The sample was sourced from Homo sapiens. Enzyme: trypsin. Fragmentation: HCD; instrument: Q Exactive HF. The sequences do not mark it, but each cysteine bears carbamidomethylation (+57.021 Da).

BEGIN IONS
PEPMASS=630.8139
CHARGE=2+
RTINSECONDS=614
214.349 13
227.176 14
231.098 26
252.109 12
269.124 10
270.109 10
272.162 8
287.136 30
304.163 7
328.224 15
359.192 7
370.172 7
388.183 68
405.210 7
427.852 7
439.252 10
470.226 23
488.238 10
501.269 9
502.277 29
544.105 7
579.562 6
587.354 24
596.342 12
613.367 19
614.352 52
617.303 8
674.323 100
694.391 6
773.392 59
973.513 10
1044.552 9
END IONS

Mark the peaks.
mz,ion
270.11,b3-H2O
272.16,AK(+72.02) internal
470.23,b4-H2O
488.24,b4
502.28,y4
617.30,y5
674.32,y6
773.39,y7
973.51,y8
1044.55,y9

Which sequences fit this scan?
ESAK(+72.02)VGDQAQR, 90%

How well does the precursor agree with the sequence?
Computed m/z 630.8126, giving +2.1 ppm error.

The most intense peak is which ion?
The peak at m/z 674.323 is assigned to y6, which represents the last 6 residues (GDQAQR), charge 1+.